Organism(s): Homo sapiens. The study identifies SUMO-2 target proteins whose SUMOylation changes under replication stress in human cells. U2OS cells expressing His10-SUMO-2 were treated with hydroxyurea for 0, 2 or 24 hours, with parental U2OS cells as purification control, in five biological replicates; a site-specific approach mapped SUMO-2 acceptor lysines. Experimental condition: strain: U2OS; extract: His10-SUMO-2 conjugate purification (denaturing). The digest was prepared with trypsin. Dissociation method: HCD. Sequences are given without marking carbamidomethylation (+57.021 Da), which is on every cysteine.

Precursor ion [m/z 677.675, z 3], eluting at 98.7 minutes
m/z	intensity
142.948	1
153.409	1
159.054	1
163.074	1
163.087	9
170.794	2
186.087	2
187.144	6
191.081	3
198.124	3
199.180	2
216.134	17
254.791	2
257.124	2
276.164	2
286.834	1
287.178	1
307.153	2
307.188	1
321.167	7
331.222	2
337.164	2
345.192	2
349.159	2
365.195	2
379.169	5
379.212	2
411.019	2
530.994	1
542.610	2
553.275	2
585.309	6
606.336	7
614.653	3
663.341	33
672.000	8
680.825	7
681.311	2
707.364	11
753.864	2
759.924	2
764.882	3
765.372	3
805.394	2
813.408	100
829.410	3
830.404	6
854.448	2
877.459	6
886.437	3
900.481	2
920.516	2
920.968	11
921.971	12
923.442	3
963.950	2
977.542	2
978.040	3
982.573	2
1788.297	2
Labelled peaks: 276.164 [y2 +TR], 606.336 [y9++], 707.364 [y11++ +SD], 764.882 [y12++ +D], 813.408 [y13++ +P], 542.610 [y13+++], 877.459 [y14++ +K], 585.309 [y14+++], 920.968 [y15++ +S], 191.081 [b1 +[Carbamyl]-F], 163.087 [a1], 672.000 [parent-NH3+++], 198.124 [internal SK-H2O], 216.134 [internal SK]
Best hit: [Carbamyl]-FSKPDSDRFVFLLCTR
Confidence: high
Competing matches: none close
Mods: carbamylation on the N-terminus
Theoretical neutral mass: 2030.0044 Da
Bonds covered: 7 of 15
Measured neutral mass: 2030.003 Da